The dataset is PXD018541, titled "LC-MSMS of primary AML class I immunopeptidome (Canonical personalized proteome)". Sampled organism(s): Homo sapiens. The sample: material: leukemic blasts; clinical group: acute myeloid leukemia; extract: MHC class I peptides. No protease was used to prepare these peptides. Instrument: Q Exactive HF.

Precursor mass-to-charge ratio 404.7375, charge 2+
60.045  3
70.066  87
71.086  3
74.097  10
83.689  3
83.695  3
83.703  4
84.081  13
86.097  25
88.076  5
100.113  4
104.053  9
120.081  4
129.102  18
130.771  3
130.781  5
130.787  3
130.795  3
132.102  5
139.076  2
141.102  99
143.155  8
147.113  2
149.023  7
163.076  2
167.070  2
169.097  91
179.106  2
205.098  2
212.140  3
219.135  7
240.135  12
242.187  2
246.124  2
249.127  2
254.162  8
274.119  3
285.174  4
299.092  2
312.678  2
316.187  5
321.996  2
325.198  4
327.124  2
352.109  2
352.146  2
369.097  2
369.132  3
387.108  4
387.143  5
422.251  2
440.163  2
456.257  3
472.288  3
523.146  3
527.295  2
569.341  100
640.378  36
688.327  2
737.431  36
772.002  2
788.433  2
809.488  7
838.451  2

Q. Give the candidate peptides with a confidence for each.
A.
  APAPRPSL | secure, 99%

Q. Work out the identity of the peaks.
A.
  132.102 y1
  219.135 y2
  316.187 y3
  472.288 y4
  569.341 y5
  285.174 y5^2
  640.378 y6
  737.431 y7
  169.097 b2
  240.135 b3
  141.102 a2
  212.140 a3
  254.162 internal PR
  325.198 internal APR
  422.251 internal PAPR
  60.045 imm S
  70.066 imm P
  86.097 imm L/I

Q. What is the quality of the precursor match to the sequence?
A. Calculated m/z: 404.7374; error: +0.2 ppm.

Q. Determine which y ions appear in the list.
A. y1, y2, y3, y4, y5, y6 and y7.